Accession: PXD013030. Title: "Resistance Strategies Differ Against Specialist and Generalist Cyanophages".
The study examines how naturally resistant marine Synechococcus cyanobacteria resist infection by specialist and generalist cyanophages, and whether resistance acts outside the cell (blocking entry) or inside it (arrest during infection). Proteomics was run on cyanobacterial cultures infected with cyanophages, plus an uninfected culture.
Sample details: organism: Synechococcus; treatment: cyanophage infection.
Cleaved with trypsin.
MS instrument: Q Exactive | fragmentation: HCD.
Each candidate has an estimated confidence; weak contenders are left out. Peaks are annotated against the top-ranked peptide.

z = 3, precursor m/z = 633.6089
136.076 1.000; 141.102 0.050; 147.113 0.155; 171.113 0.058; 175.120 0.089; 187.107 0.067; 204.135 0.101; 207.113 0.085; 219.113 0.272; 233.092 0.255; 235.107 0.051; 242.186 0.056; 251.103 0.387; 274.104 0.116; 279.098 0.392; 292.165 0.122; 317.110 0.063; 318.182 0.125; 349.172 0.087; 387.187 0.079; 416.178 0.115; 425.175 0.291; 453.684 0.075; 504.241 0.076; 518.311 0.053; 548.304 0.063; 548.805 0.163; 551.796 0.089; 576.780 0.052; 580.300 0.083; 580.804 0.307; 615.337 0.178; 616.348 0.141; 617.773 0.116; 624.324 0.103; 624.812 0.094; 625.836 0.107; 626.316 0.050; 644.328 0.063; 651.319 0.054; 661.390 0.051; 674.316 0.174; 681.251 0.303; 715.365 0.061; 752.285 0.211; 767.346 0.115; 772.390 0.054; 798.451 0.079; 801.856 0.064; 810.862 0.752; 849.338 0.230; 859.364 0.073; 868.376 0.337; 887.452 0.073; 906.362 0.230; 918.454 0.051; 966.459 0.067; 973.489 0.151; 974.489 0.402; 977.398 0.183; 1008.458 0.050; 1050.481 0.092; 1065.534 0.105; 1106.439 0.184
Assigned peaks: y1 +K at 147.11 | y3 +SD at 349.17 | y6 +GC(cam)D at 681.25 | y7 +A at 752.29 | y8 +P at 849.34 | y8^2+ at 425.18 | y9 +G at 906.36 | y9^2+ at 453.68 | y10 +A at 977.40 | y11 +E at 1106.44 | y12^2+ +K at 617.77 | y13^2+ +L at 674.32 | y15^2+ +GE at 767.35 | y16^2+ +S at 810.86 | y17^2+ +D at 868.38 | b2 +YD at 279.10 | b10 at 1050.48 | y16-H2O^2+ at 801.86 | y17-H2O^2+ at 859.36 | a2 at 251.10 | internal LK at 242.19 | internal SGE at 274.10 | internal SGEL at 387.19 | Y immonium at 136.08
Match: YDSGELKEAGPAGC(cam)DSDK
Confidence: firm
Modifications: carbamidomethylation on C14 | Calculated monoisotopic mass: 1897.8000 Da | Mass error: +2.6 ppm | Explained intensity: 57% | Bonds covered: 13 of 17 | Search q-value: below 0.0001 | Measured neutral mass: 1897.805 Da | Order taken from the database: G4-E5, G13-D15, S16-D17